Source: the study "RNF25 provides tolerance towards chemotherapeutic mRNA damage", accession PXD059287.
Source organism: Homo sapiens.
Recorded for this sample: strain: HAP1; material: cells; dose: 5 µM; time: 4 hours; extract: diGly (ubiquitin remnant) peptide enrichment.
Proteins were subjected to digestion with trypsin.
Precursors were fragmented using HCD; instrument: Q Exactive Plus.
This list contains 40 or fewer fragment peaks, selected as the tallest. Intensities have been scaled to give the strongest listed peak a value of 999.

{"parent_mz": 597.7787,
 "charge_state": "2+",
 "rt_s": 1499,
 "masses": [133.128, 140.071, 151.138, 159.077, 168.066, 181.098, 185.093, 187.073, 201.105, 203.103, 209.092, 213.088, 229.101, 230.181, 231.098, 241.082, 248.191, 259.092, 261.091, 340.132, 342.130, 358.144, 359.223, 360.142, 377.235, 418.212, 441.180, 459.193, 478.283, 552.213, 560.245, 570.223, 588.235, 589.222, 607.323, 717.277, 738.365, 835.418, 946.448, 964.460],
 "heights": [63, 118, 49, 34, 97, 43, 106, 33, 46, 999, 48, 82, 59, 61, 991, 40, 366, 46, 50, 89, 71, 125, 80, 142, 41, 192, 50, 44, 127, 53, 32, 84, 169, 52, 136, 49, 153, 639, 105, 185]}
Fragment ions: 151.138 [y1+ +K(+4)], 248.191 [y2+ +P], 377.235 [y3+ +E], 478.283 [y4+ +T], 607.323 [y5+ +E], 738.365 [y6+ +M], 835.418 [y7+ +P], 418.212 [y7++], 964.460 [y8+ +E], 231.098 [b2+ +TE], 360.142 [b3+ +E], 588.235 [b5+ +PM], 717.277 [b6+ +E], 133.128 [y1-H2O+], 230.181 [y2-H2O+], 359.223 [y3-H2O+], 946.448 [y8-H2O+], 213.088 [b2-H2O+], 342.130 [b3-H2O+], 570.223 [b5-H2O+], 203.103 [a2+], 201.105 [int(PM-CO)], 229.101 [int(PM)], 241.082 [int(EE-H2O)], 259.092 [int(EE)], 261.091 [int(ME)], 340.132 [int(EPM-H2O)], 358.144 [int(EPM)], 459.193 [int(PMET)]
Likeliest peptide: TEEPMETEPK(+4) (confident)
Chemical formula: C49H75[2H]4N11O21S
Monoisotopic mass: 1193.5424 Da
Error: +0.4 ppm
Bond coverage: 8 of 9
Order not shown by the fragments: T1-E2